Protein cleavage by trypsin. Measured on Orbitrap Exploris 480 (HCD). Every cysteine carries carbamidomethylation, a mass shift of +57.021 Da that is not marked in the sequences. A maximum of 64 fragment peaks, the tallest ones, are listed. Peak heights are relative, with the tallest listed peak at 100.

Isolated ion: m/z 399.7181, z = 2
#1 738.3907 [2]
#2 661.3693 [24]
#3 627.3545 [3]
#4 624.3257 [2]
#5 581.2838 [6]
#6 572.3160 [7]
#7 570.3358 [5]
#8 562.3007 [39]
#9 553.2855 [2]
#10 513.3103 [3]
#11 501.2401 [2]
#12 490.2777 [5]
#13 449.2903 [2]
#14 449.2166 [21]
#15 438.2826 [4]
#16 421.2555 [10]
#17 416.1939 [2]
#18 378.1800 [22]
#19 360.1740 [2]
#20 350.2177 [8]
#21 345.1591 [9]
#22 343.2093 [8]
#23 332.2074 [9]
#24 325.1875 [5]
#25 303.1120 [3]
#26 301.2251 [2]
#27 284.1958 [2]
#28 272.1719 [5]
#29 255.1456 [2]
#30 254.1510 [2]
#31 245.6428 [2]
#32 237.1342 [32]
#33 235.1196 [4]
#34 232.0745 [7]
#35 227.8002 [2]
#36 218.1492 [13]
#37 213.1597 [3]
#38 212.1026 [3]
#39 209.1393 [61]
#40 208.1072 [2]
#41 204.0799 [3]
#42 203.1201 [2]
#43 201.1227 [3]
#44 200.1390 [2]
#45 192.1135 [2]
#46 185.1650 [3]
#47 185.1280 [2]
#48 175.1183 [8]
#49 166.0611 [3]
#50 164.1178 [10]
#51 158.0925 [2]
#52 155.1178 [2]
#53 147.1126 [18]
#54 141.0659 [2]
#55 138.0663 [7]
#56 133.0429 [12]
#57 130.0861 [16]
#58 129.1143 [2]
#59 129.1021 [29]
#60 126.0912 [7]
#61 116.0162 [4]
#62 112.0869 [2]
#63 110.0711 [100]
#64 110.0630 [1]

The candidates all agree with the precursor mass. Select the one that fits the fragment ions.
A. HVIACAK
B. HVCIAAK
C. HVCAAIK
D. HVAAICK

Answer: A
Matched b and y ions per candidate: 10 for A, 6 for B, 4 for C and 4 for D.

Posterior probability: 99%
Peak identities:
110.0711: immonium H
209.1393: a2
562.3007: y5
237.1342: b2
129.1021: y1-H2O
661.3693: y6
378.1800: y3
449.2166: y4
147.1126: y1
130.0861: y1-NH3
218.1492: y2
133.0429: immonium C(cam)
421.2555: b4
332.2074: b3-H2O
345.1591: internal-IAC
350.2177: b3
232.0745: internal-AC
581.2838: b5
213.1597: internal-VI
185.1650: internal-VI-CO
204.0799: internal-AC-CO
201.1227: y2-NH3
303.1120: internal-ACA
185.1280: internal-IA
200.1390: y2-H2O
284.1958: internal-VIA
416.1939: internal-IACA